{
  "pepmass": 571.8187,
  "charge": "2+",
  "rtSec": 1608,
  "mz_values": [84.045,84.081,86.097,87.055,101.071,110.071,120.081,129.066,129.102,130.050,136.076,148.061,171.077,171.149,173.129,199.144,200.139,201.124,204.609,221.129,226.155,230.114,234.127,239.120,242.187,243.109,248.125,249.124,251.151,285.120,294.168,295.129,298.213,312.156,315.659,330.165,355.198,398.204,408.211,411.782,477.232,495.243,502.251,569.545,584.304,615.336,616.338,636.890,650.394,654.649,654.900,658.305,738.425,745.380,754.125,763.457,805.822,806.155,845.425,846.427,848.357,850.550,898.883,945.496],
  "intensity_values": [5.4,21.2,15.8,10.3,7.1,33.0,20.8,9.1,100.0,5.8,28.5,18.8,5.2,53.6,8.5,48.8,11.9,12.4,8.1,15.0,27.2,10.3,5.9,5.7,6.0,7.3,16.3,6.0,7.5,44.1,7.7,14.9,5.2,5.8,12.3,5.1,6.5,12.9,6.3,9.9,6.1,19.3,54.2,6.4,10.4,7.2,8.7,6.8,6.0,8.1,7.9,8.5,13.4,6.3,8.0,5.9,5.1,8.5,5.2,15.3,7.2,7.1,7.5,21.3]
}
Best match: VVVTEIPKEE
Conf.: high, 99%
Other candidates: none
Formula: C51H87N11O18 | Precursor mass error: -0.2 ppm | Share of listed intensity explained: 28% | Cleavages seen: 5 of 9 | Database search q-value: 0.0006 | Species: Homo sapiens | Order taken from the database: T4-E5, P7-E9
Assigned peaks: 502.251 = y4+, 171.149 = a2+, 199.144 = b2+, 84.081 = Imm-K-NH3, 148.061 = y1+, 86.097 = Imm-L/I, 615.336 = y5+, 355.198 = PKE internal, 130.050 = y1-H2O+, 312.156 = VTE-H2O internal, 84.045 = Imm-E-H2O, 845.425 = y7+, 298.213 = b3+, 330.165 = VTE internal

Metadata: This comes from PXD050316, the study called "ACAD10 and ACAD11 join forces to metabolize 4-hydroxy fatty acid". Source organism: Homo sapiens. The study examines how ACAD10 and ACAD11 metabolize 4-hydroxy fatty acids and how ACAD10 is internally cleaved during maturation. This dataset contains proteomic analysis of HA-tagged ACAD10 pulled down from HepG2 cells, used to map the internal cleavage site of ACAD10 by searching with trypsin or GluC (semi-specific) digestion settings. The sample: material: cell lysate affinity pull-down; extract: anti-HA pull-down. The proteins underwent Glu-C digestion. Fragmentation was carried out by HCD, with Orbitrap Fusion Lumos as the instrument.